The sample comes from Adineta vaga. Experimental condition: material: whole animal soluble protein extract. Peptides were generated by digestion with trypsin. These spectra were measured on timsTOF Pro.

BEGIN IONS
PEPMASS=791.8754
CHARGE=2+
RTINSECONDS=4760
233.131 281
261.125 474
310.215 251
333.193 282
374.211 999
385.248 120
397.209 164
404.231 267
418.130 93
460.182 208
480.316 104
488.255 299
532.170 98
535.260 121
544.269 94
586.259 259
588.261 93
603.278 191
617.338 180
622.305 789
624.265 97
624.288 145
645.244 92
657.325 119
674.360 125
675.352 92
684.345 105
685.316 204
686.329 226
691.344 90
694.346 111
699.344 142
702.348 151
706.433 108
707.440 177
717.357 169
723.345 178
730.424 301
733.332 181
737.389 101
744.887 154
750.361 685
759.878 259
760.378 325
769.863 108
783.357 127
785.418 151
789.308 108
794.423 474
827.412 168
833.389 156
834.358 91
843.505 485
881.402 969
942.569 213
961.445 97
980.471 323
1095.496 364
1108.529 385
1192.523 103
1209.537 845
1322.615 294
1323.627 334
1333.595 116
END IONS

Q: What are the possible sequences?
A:
  M(+15.99)LLNDVMQSMAWK | 0.99

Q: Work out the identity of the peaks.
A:
- 233.131: a2+
- 261.125: b2+
- 310.215: b3-CH4SO+
- 333.193: y2+
- 374.211: b3+
- 404.231: y3+
- 488.255: b4+
- 586.259: b5-NH3+
- 603.278: b5+
- 622.305: y5+
- 684.345: b6-H2O+
- 685.316: b6-NH3+
- 702.348: b6+
- 733.332: y6-NH3+
- 750.361: y6+
- 759.878: precursor-CH4SO++
- 760.378: precursor-CH4SO++ isotope
- 783.357: precursor-NH3++
- 833.389: b7+
- 881.402: y7+
- 961.445: b8+
- 980.471: y8+
- 1095.496: y9+
- 1192.523: y10-NH3+
- 1209.537: y10+
- 1322.615: y11+
- 1323.627: y11+ isotope

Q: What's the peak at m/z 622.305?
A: m/z 622.305 is due to y5+, that is, the last 5 residues (SMAWK), charge 1+.